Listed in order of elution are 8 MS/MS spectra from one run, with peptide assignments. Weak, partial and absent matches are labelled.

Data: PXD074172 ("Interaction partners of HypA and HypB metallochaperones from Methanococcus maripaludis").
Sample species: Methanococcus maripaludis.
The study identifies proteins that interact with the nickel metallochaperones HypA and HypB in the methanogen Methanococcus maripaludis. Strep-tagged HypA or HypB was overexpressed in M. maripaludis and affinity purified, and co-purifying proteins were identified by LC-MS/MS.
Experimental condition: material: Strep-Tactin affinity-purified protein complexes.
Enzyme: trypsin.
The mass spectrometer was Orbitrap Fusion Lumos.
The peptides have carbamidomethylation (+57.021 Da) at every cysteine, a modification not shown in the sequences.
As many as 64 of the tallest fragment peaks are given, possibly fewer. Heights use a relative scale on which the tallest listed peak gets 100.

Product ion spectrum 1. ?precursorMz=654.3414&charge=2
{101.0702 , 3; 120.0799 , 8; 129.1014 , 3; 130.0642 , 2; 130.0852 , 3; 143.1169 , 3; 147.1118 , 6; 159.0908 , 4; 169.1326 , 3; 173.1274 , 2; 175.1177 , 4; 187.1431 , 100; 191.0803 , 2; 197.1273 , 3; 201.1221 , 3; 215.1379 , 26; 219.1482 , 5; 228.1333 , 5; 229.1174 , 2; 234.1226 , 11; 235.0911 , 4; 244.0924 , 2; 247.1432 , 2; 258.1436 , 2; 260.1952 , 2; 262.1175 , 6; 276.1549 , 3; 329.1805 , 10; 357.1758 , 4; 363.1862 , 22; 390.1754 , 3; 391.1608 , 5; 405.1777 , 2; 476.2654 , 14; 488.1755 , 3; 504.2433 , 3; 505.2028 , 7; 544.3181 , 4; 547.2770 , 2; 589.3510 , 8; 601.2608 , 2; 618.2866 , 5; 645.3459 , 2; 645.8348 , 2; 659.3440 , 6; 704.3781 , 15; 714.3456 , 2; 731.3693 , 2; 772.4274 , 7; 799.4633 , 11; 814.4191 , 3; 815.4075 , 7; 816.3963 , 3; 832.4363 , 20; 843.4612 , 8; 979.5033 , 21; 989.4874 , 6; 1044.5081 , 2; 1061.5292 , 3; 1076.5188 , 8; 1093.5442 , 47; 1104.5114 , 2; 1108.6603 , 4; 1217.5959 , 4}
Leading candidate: TLNFQDIISEK (almost certain)
Theoretical neutral mass: 1306.6769 Da | Intensity explained: 78% | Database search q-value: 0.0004
Peak identities: 187.1431 = a2; 1093.5442 = y9; 215.1379 = b2; 363.1862 = y3; 979.5033 = y8; 832.4363 = y7; 704.3781 = y6; 476.2654 = y4; 234.1226 = int NF-CO; 329.1805 = b3; 589.3510 = y5; 1076.5188 = y9-NH3; 120.0799 = immonium F; 505.2028 = int NFQD; 815.4075 = y7-NH3; 147.1118 = y1; 262.1175 = int NF; 391.1608 = int FQD; 228.1333 = int LN; 357.1758 = int QDI; 101.0702 = immonium Q; 197.1273 = b2-H2O; 129.1014 = y1-H2O; 504.2433 = int FQDI; 201.1221 = int IS; 390.1754 = int NFQ; 276.1549 = y2; 130.0852 = y1-NH3; 258.1436 = y2-H2O; 173.1274 = int IS-CO; 547.2770 = y9²⁺; 244.0924 = int QD; 645.8348 = parent-NH3²⁺; 229.1174 = int DI

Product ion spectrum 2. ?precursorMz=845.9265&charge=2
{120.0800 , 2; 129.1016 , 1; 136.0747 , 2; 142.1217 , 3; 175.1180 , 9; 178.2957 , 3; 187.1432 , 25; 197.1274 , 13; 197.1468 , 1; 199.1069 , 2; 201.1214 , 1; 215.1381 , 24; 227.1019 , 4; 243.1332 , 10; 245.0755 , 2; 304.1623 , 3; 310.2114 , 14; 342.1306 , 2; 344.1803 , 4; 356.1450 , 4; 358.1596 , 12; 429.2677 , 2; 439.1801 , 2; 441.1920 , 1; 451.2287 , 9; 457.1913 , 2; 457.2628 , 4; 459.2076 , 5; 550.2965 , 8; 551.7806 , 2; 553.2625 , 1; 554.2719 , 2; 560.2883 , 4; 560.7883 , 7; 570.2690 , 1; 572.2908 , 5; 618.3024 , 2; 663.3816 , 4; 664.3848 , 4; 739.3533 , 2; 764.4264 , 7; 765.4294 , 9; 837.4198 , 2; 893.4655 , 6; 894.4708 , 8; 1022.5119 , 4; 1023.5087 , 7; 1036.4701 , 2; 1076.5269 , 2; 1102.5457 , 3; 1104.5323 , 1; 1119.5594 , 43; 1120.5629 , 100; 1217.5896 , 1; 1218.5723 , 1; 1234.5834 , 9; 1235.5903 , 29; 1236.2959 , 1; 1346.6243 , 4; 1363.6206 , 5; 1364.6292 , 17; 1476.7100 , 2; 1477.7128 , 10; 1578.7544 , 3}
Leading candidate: ITLEDPEETIVFER (almost certain)
Theoretical neutral mass: 1689.8461 Da | Intensity explained: 54% | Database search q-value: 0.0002 | Protein match: Type 2 DNA topoisomerase 6 subunit B (top6B, A0A2L1C7T4)
Peak identities: 1119.5594 = y9; 187.1432 = a2; 215.1381 = b2; 310.2114 = b3-H2O; 197.1274 = b2-H2O; 358.1596 = int LED; 243.1332 = int LE; 1234.5834 = y10; 451.2287 = y3; 175.1180 = y1; 550.2965 = y4; 764.4264 = y6; 893.4655 = y7; 459.2076 = int TLED; 572.2908 = b5; 1363.6206 = y11; 1022.5119 = y8; 457.2628 = b4; 1346.6243 = y11-NH3; 356.1450 = int PEE; 344.1803 = int TLE; 560.2883 = y9²⁺; 227.1019 = int PE; 663.3816 = y5; 1102.5457 = y9-NH3; 304.1623 = y2; 457.1913 = int PEET; 120.0800 = immonium F; 554.2719 = b5-H2O; 245.0755 = int ED; 199.1069 = int PE-CO; 837.4198 = parent-NH3²⁺; 429.2677 = a4; 551.7806 = y9-NH3²⁺; 1476.7100 = y12; 342.1306 = int EDP

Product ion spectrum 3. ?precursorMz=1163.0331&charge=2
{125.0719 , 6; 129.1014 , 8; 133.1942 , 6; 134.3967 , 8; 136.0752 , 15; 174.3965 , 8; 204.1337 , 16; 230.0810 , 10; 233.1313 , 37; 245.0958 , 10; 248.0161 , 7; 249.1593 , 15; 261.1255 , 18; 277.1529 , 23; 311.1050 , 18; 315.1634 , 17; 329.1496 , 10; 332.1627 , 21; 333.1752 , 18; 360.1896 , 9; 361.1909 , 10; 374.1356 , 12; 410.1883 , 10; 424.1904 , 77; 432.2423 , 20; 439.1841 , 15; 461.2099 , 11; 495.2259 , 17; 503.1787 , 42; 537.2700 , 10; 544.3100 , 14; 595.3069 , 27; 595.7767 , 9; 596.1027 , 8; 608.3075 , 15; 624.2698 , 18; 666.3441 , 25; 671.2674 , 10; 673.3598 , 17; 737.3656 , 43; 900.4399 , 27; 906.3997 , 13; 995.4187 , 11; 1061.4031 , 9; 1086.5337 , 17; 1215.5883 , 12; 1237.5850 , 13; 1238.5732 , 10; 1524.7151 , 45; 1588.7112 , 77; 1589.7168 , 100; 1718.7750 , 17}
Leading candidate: LYM[Oxidation]IAEPM[Oxidation]EESVYAAYVEGK (almost certain)
Theoretical neutral mass: 2324.0592 Da | Intensity explained: 77% | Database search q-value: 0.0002 | Protein match: Elongation factor 2 (fusA, Q6LXI2)
Peak identities: 1589.7168 = b13 M+1; 1588.7112 = b13; 424.1904 = b3; 1524.7151 = y14-CH4SO; 737.3656 = b6; 503.1787 = int EPM[Oxidation]E; 233.1313 = int M[Oxidation]I-CO; 900.4399 = y8; 595.3069 = y5; 666.3441 = y6; 277.1529 = b2; 332.1627 = int M[Oxidation]IA; 432.2423 = y4; 333.1752 = y3; 261.1255 = int M[Oxidation]I; 311.1050 = int YM[Oxidation]; 495.2259 = int YM[Oxidation]IA; 315.1634 = y3-H2O; 1086.5337 = y10; 204.1337 = y2; 249.1593 = a2; 136.0752 = immonium Y; 608.3075 = b5; 544.3100 = b5-CH4SO; 374.1356 = int EPM[Oxidation]; 1215.5883 = y11; 537.2700 = b4; 245.0958 = int PM[Oxidation]; 360.1896 = b3-CH4SO; 129.1014 = y1-H2O

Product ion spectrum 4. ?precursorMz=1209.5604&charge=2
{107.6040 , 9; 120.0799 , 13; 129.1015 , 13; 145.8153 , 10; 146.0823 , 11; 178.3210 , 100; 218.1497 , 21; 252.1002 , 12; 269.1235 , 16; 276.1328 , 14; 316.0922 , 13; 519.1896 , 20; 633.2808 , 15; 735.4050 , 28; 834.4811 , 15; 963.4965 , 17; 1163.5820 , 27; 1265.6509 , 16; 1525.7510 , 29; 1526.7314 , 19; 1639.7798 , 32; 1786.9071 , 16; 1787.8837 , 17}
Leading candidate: M[Oxidation]GQGELFNFNTAEEVFQEIAK (highly likely)
Theoretical neutral mass: 2417.1209 Da | Intensity explained: 53% | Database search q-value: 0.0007 | Protein match: F420-dependent formate dehydrogenase 1 subunit alpha (fdhA1, Q6LXQ1)
Peak identities: 1639.7798 = y14; 1525.7510 = y13; 735.4050 = y6; 1163.5820 = y10; 218.1497 = y2; 519.1896 = b5; 963.4965 = y8; 269.1235 = b3-CH4SO; 834.4811 = y7; 276.1328 = int FQ; 120.0799 = immonium F; 316.0922 = b3-NH3; 129.1015 = y1-H2O

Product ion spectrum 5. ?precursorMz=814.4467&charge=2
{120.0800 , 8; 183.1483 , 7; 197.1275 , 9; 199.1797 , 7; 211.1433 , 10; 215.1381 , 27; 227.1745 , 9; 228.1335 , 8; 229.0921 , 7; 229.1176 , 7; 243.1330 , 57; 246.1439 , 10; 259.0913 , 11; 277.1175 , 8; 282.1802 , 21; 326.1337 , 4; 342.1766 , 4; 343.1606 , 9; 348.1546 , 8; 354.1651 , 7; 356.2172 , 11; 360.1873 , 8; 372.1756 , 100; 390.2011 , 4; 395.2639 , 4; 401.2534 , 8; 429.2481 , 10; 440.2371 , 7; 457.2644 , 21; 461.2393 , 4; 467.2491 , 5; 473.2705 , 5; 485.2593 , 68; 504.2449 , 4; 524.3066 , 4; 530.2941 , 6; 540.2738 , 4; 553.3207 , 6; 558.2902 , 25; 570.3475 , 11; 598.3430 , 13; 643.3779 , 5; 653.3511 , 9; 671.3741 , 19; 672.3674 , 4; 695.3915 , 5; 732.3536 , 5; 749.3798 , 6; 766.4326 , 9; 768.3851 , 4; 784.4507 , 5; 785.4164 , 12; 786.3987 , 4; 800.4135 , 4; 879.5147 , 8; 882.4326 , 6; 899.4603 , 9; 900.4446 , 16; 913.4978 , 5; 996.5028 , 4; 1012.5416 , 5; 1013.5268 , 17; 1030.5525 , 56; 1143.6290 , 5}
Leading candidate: LEEIIPLAFELNNL (almost certain)
Theoretical neutral mass: 1626.8869 Da | Intensity explained: 82% | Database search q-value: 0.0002
Peak identities: 372.1756 = b3; 485.2593 = b4; 243.1330 = b2; 1030.5525 = y9; 215.1381 = a2; 558.2902 = int PLAFE; 282.1802 = int PLA; 457.2644 = a4; 671.3741 = int PLAFEL; 1013.5268 = y9-NH3; 598.3430 = b5; 259.0913 = int EE; 356.2172 = int EII; 570.3475 = a5; 429.2481 = int PLAF; 246.1439 = y2; 211.1433 = int IP; 227.1745 = int II; 343.1606 = y3-NH3; 120.0800 = immonium F; 360.1873 = y3; 348.1546 = int AFE; 277.1175 = int FE; 228.1335 = y2-H2O; 879.5147 = b8; 183.1483 = int IP-CO; 199.1797 = int II-CO; 354.1651 = b3-H2O; 229.0921 = int NN; 229.1176 = y2-NH3; 749.3798 = y6; 467.2491 = b4-H2O; 473.2705 = y4; 1012.5416 = y9-H2O; 732.3536 = y6-NH3; 1143.6290 = y10; 695.3915 = b6; 461.2393 = int LAFE; 390.2011 = int FEL; 395.2639 = int IPLA; 342.1766 = y3-H2O; 504.2449 = int FELN

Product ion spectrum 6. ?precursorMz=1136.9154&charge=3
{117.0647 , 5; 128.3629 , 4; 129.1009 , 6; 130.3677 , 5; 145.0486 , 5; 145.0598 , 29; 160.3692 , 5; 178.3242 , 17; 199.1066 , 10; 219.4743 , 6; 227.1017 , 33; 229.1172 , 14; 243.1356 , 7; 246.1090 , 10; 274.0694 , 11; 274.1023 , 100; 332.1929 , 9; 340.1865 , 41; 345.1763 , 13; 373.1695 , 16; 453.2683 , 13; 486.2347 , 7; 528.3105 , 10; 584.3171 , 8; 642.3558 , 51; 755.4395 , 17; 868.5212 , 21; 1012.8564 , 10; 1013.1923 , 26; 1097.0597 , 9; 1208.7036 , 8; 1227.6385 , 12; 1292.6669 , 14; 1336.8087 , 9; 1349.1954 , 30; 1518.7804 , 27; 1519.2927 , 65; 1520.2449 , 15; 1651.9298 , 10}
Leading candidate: SGEVPEILMDSEIELDEADKNLILIGGPVANK (about even) or SGEVPEIIMDSEIELDEADKNLILIGGPVANK (about even)
Mass alone cannot separate the I and L versions.
Peak identities (first sequence): 274.1023 = b3; 1519.2927 = y28²⁺ M+1; 642.3558 = y7; 340.1865 = int PEI; 227.1017 = int PE; 1349.1954 = y25²⁺; 145.0598 = b2; 1518.7804 = y28²⁺; 868.5212 = y9; 755.4395 = y8; 373.1695 = b4; 229.1172 = int EV; 1292.6669 = y24²⁺; 345.1763 = a4; 453.2683 = int PEIL; 1651.9298 = y16; 246.1090 = a3; 528.3105 = y5; 199.1066 = int PE-CO; 1336.8087 = y13; 332.1929 = y3; 129.1009 = y1-H2O; 117.0647 = a2

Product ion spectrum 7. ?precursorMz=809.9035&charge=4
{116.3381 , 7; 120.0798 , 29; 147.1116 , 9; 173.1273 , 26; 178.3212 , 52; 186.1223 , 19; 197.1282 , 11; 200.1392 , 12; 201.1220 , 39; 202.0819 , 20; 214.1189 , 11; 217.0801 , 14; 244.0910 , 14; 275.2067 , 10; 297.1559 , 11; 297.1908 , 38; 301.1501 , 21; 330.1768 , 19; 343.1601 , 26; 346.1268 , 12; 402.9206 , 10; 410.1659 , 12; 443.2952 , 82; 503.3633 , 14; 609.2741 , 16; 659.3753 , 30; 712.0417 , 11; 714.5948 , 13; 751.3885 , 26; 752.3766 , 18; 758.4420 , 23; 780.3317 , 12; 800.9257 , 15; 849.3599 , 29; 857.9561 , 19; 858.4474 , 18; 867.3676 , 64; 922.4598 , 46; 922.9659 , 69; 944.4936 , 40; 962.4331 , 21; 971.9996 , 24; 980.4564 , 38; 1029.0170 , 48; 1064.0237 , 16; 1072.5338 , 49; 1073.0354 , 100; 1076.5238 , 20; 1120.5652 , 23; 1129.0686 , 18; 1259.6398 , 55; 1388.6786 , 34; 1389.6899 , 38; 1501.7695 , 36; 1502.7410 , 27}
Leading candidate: LSFSSSEEIISNVENVLESVEGEVSEPAKK (almost certain)
Theoretical neutral mass: 3235.5984 Da | Intensity explained: 84% | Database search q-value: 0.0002
Peak identities: 1073.0354 = y20²⁺ M+1; 443.2952 = y4; 922.9659 = y17²⁺ M+1; 867.3676 = b8; 1259.6398 = y12; 1072.5338 = y20²⁺; 1029.0170 = y19²⁺; 922.4598 = y17²⁺; 944.4936 = y9; 201.1220 = b2; 980.4564 = b9; 297.1908 = int PAK; 1389.6899 = y13 M+1; 1501.7695 = y14; 1388.6786 = y13; 659.3753 = y6; 849.3599 = b8-H2O; 120.0798 = immonium F; 173.1273 = a2; 751.3885 = y14²⁺; 343.1601 = int NVE; 971.9996 = y18²⁺; 758.4420 = y7; 1120.5652 = y21-NH3²⁺; 962.4331 = b9-H2O; 301.1501 = int SNV; 202.0819 = int SN; 857.9561 = y16²⁺; 330.1768 = b3-H2O; 186.1223 = int NV-CO; 1129.0686 = y21²⁺; 1064.0237 = y20-NH3²⁺; 609.2741 = b6; 800.9257 = y15²⁺; 244.0910 = int EN; 217.0801 = int SE; 200.1392 = int AK; 214.1189 = int NV; 275.2067 = y2; 147.1116 = y1

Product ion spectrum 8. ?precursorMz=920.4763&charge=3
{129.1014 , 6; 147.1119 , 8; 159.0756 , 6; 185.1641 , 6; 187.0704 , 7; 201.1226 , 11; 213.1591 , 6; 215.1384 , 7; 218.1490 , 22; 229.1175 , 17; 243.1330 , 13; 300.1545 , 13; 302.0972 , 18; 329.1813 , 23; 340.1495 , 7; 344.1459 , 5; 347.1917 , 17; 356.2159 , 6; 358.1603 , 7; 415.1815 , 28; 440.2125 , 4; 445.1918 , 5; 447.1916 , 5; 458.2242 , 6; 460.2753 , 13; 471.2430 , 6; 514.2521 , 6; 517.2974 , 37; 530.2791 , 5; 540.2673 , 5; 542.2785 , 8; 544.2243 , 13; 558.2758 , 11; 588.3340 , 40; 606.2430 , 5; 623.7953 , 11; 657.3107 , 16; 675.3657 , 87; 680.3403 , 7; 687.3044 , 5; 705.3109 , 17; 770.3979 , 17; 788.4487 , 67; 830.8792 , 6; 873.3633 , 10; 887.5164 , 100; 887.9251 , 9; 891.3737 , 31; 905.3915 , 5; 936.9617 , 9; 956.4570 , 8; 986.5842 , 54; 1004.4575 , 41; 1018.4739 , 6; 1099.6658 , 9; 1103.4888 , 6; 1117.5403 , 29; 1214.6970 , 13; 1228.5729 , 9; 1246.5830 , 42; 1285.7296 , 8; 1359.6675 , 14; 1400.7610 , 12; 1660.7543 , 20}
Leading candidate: VEDTLM[Oxidation]GEILEIDADLVVLSAGLEAK (almost certain)
Theoretical neutral mass: 2758.4198 Da | Intensity explained: 87% | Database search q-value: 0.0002 | Protein match: H(2)/formate:CoB-CoM heterodisulfide,ferredoxin reductase subunit A (hdrA, Q6LWL2)
Peak identities: 887.5164 = y9; 675.3657 = y7; 788.4487 = y8; 986.5842 = y10; 1246.5830 = b11; 1004.4575 = b9; 588.3340 = y6; 517.2974 = y5; 891.3737 = b8; 1117.5403 = b10; 415.1815 = int IDAD; 329.1813 = y3-H2O; 218.1490 = y2; 1660.7543 = b15; 302.0972 = int DAD; 705.3109 = b6; 229.1175 = b2; 347.1917 = y3; 1359.6675 = b12; 460.2753 = y4; 300.1545 = int GEI; 1214.6970 = y12; 243.1330 = int EI; 1400.7610 = y14; 201.1226 = a2; 558.2758 = b5; 873.3633 = b8-H2O; 1099.6658 = y11; 1228.5729 = b11-H2O; 147.1119 = y1; 1285.7296 = y13; 340.1495 = int EID-H2O; 215.1384 = int TL; 187.0704 = int GE; 358.1603 = int EID; 471.2430 = int LEID; 213.1591 = int LV; 159.0756 = int SA; 185.1641 = int LV-CO; 129.1014 = y1-H2O; 356.2159 = int EIL; 445.1918 = b4; 687.3044 = b6-H2O; 344.1459 = b3; 447.1916 = int LM[Oxidation]GE; 530.2791 = a5; 540.2673 = b5-H2O